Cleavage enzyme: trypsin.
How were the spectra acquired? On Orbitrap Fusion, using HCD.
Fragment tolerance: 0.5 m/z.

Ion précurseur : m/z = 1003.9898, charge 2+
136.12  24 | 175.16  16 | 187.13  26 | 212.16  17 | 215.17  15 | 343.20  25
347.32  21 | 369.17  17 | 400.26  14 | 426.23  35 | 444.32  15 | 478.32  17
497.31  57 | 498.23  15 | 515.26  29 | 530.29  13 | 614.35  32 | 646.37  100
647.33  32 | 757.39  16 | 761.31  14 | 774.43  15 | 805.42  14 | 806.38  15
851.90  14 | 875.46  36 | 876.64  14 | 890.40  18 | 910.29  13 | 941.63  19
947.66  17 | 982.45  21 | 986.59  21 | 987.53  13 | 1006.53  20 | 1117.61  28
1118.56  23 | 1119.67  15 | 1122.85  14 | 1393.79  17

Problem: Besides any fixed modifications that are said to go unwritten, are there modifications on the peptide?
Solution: No, none to report.

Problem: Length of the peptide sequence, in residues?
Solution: 18 residues.

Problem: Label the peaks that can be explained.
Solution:
347.32	y3
478.32	y4
646.37	y6
774.43	y7
875.46	y8
1117.61	y10
1393.79	y12
215.17	b2
343.20	b3
444.32	b4
515.26	b5
614.35	b6
761.31	b7
890.40	b8
757.39	y7-NH3
426.23	b4-H2O
497.31	b5-H2O
187.13	a2
986.59	b9-NH3 or y9-H2O
647.33	y6 iso1
876.64	y8 iso1
1118.56	y10 iso1

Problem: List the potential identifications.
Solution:
* DVQTAVFEIETQPAMAEK: 99%

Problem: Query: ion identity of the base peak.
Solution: Ion y6 is the peak at m/z 646.37: the last 6 residues (PAMAEK), charge 1+.

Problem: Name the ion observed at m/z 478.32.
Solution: It is y4 at m/z 478.32: the last 4 residues (MAEK), charge 1+.